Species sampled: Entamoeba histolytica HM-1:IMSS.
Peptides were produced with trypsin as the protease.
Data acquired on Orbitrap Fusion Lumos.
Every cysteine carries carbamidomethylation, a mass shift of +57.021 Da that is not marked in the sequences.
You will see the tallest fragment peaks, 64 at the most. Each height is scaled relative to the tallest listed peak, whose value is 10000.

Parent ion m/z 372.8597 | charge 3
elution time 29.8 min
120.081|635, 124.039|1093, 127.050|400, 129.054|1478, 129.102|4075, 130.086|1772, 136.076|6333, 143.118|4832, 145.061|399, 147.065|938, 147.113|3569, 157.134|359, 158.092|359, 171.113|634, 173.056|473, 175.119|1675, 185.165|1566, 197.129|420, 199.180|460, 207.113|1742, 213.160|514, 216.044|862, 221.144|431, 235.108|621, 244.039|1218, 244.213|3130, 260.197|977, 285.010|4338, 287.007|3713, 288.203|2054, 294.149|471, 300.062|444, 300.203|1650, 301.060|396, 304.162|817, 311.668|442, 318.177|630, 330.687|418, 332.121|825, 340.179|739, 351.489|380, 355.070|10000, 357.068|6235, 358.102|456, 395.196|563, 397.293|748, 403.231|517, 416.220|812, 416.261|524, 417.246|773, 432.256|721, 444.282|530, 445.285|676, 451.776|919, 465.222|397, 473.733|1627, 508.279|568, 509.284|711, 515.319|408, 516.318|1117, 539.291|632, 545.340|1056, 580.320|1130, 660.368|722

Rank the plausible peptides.
GLDGNDLKER (99%)

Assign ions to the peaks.
y1 at 175.119; y2 at 304.162; y3 at 432.256; y4 at 545.340; y5 at 660.368; y5^2 at 330.687; y7^2 at 416.220; y8^2 at 473.733; b2 at 171.113; y1-NH3 at 158.092; y8-NH3^2 at 465.222; a2 at 143.118

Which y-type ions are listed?
y1, y2, y3, y4, y5, y7 and y8.

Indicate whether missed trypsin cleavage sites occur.
Missed sites: 1, after K8.

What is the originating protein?
Calcium-transporting ATPase (EHI_030830, C4M1F1), residues 64 to 73.

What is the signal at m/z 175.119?
The signal at m/z 175.119 is annotated y1: the last residue (R), charge 1+.